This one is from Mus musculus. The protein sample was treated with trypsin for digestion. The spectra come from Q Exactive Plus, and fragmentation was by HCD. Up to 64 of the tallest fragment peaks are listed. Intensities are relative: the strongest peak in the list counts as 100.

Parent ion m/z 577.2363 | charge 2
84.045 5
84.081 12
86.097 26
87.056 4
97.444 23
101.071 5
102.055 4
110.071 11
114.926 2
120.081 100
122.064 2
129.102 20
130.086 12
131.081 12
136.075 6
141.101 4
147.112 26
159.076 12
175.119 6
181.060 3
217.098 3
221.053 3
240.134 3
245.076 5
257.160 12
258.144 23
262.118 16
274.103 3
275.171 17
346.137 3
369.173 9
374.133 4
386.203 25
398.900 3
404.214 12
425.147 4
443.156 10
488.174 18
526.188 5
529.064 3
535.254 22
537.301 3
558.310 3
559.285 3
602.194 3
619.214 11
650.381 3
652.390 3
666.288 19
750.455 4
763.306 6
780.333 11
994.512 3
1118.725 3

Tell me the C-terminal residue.
Lysine, symbol K.

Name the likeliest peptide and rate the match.
#1 [Gln->pyro-Glu]-QDFNMMEQK, very strong, 99%

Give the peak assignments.
84.05 a_1+ | 84.08 Imm-K-NH3 | 87.06 Imm-N | 101.07 Imm-Q | 102.06 Imm-E | 120.08 Imm-F | 129.10 y_1-H2O+ | 130.09 y_1-NH3+ | 147.11 y_1+ | 257.16 y_2-H2O+ | 258.14 y_2-NH3+ | 262.12 FN internal | 275.17 y_2+ | 346.14 a_3+ | 374.13 b_3+ | 386.20 y_3-H2O+ | 404.21 y_3+ | 488.17 b_4+ | 535.25 y_4+ | 602.19 b_5-NH3+ | 619.21 b_5+ | 666.29 y_5+ | 763.31 y_6-NH3+ | 780.33 y_6+

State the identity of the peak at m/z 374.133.
For m/z 374.133, the assignment is b_3+: the first 3 residues (QDF), charge 1+.

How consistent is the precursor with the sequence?
+0.1 ppm, based on a calculated m/z of 577.2363.